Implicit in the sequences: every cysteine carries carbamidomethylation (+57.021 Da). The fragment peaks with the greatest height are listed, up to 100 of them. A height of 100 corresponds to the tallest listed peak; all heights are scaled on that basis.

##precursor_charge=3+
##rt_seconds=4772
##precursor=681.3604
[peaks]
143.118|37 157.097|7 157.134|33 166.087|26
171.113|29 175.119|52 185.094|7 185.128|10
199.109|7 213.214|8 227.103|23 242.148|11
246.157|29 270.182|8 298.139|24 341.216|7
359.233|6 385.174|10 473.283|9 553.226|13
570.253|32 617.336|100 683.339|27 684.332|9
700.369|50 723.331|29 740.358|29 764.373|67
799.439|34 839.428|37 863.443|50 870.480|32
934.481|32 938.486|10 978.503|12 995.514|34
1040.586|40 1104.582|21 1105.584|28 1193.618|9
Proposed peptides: {"PEASANIGVVGLAVM[+15.9949]GSNLAR": "99%"}
Monoisotopic mass: 2041.0626 Da
Error: -1.6 ppm
Intensity explained: 89%
Bonds covered: 16 of 20
Order taken from the database: P1-E2, A5-N6, G16-S17, N18-L19
Assigned peaks:
| m/z | ion |
|---|---|
| 143.12 | int IG-CO |
| 157.10 | int GV |
| 157.13 | int LA-CO |
| 171.11 | int IG |
| 175.12 | y1 |
| 185.13 | int LA |
| 199.11 | a2 |
| 227.10 | b2 |
| 242.15 | int GLA |
| 246.16 | y2 |
| 270.18 | int IGV |
| 298.14 | b3 |
| 341.22 | int VGLA |
| 385.17 | b4 |
| 473.28 | y4 |
| 553.23 | b6-NH3 |
| 570.25 | b6 |
| 617.34 | y6 |
| 683.34 | b7 |
| 723.33 | b8-NH3 |
| 740.36 | b8 |
| 764.37 | y7 |
| 799.44 | y8-CH4SO |
| 839.43 | b9 |
| 863.44 | y8 |
| 870.48 | y9-CH4SO |
| 934.48 | y9 |
| 938.49 | b10 |
| 978.50 | b11-NH3 |
| 995.51 | b11 |
| 1040.59 | y11-CH4SO |
| 1104.58 | y11 |
| 1105.58 | y11 isotope |

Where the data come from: This one is from Microbacterium sp. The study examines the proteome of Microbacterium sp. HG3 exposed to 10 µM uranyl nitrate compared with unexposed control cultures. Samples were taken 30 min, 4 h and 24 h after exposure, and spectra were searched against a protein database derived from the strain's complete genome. Sample details: strain: HG3. Proteins were proteolysed with trypsin. Recorded on Q Exactive HF.